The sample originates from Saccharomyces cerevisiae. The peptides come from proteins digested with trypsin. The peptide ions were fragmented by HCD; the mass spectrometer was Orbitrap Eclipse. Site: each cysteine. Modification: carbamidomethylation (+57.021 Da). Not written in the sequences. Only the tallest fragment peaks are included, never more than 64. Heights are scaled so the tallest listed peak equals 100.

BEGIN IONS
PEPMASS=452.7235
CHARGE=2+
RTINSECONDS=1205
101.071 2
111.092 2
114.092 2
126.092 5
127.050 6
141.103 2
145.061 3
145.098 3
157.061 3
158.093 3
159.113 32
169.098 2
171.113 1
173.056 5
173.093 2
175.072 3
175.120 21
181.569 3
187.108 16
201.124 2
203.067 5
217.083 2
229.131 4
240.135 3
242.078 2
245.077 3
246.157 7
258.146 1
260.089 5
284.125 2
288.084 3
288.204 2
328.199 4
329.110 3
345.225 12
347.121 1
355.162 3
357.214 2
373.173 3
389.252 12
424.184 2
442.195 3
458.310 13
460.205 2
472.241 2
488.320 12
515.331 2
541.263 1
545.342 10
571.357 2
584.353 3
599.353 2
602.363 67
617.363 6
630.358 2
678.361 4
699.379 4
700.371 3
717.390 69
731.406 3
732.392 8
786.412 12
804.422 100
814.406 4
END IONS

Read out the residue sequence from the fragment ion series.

At charge 2+, a precursor m/z of 452.7235 gives a neutral mass of 903.432 Da.

The y ions, taken from the C-terminus, build up from water plus a proton (19.018):
y1 175.120: +156.102 = R
y2 288.204: +113.084 = L/I
y3 389.252: +101.048 = T
y4 488.320: +99.068 = V
y5 617.363: +129.043 = E
y6 732.392: +115.029 = D
Remaining mass between the last y ion and MH+: 172.05 = a gap (could be D + G, in either order)

b series, N-terminal end first, starting from the mass of a proton (1.007):
b2 173.056: +172.049 = a gap (could be D + G, in either order)
b3 288.084: +115.028 = D

Result: [172.049 Da]DEVTLR, incomplete where a mass is shown. Leu and Ile weigh the same, so both are written L.

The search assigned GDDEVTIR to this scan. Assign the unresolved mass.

- GD: calculated 172.048, observed 172.049
The peptide's calculated mass is 903.430 Da.

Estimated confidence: near certain
Fragment assignments:
175.120: y1
288.204: y2
389.252: y3
488.320: y4
617.363: y5
732.392: y6
173.056: b2
288.084: b3
158.093: y1-NH3
599.353: y5-H2O
145.061: a2
260.089: a3
Further peaks fit a co-eluting peptide: VSDGSLVAR [z=2] - b2 187.108, y2 246.157, y3 345.225, y4 458.310, y5 545.342, y6 602.363, y7 717.390, y8 804.422